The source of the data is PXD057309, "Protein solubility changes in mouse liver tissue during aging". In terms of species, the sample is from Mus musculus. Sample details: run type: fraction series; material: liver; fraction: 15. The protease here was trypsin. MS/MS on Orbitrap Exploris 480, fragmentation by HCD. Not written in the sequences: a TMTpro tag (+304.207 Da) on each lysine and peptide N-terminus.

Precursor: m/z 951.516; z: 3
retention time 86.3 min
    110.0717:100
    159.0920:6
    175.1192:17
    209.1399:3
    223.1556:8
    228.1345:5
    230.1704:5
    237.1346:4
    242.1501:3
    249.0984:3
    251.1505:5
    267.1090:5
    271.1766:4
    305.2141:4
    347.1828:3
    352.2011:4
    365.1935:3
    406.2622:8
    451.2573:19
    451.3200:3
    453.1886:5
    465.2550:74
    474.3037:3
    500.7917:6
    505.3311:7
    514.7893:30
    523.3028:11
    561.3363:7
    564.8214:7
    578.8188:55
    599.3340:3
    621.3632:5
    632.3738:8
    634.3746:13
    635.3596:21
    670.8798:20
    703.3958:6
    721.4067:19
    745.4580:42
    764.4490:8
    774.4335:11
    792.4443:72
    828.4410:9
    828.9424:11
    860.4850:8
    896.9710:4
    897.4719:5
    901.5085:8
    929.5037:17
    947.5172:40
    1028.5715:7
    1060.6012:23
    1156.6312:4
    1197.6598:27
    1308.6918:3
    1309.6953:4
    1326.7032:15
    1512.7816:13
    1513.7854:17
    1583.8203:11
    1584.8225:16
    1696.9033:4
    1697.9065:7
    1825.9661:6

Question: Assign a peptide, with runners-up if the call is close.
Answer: TVESAHVQLAWEHISDLASSVLR - secure

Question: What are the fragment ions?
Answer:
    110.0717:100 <immonium H>
    159.0920:6 <immonium W>
    175.1192:17 <y(1)+>
    209.1399:3 <int. HV-CO>
    223.1556:8 <int. HI-CO>
    228.1345:5 <int. VQ>
    230.1704:5 <?>
    237.1346:4 <int. HV>
    242.1501:3 <int. QL>
    249.0984:3 <int. EH-H2O>
    251.1505:5 <int. HI>
    267.1090:5 <int. EH>
    271.1766:4 <y(2)-NH3+>
    305.2141:4 <tag ion>
    347.1828:3 <?>
    352.2011:4 <?>
    365.1935:3 <int. HVQ>
    406.2622:8 <b(1)+>
    451.2573:19 <?>
    451.3200:3 <?>
    453.1886:5 <int. WEH>
    465.2550:74 <b(6)++>
    474.3037:3 <y(4)+>
    500.7917:6 <?>
    505.3311:7 <b(2)+>
    514.7893:30 <b(7)++>
    523.3028:11 <?>
    561.3363:7 <y(5)+>
    564.8214:7 <?>
    578.8188:55 <b(8)++>
    599.3340:3 <y(11)++>
    621.3632:5 <?>
    632.3738:8 <y(6)+>
    634.3746:13 <b(3)+>
    635.3596:21 <b(9)++>
    670.8798:20 <b(10)++>
    703.3958:6 <b(4)-H2O+>
    721.4067:19 <b(4)+>
    745.4580:42 <y(7)+>
    764.4490:8 <a(5)+>
    774.4335:11 <b(5)-H2O+>
    792.4443:72 <b(5)+>
    828.4410:9 <b(12)++>
    828.9424:11 <b(12)++ isotope>
    860.4850:8 <y(8)+>
    896.9710:4 <b(13)++>
    897.4719:5 <b(13)++ isotope>
    901.5085:8 <a(6)+>
    929.5037:17 <b(6)+>
    947.5172:40 <y(9)+>
    1028.5715:7 <b(7)+>
    1060.6012:23 <y(10)+>
    1156.6312:4 <b(8)+>
    1197.6598:27 <y(11)+>
    1308.6918:3 <y(12)-H2O+>
    1309.6953:4 <y(12)-H2O+ isotope>
    1326.7032:15 <y(12)+>
    1512.7816:13 <y(13)+>
    1513.7854:17 <y(13)+ isotope>
    1583.8203:11 <y(14)+>
    1584.8225:16 <y(14)+ isotope>
    1696.9033:4 <y(15)+>
    1697.9065:7 <y(15)+ isotope>
    1825.9661:6 <?>

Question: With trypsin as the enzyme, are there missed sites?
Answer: None.

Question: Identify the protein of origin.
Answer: Aromatic-L-amino-acid decarboxylase (Ddc, O88533), residues 454 to 476.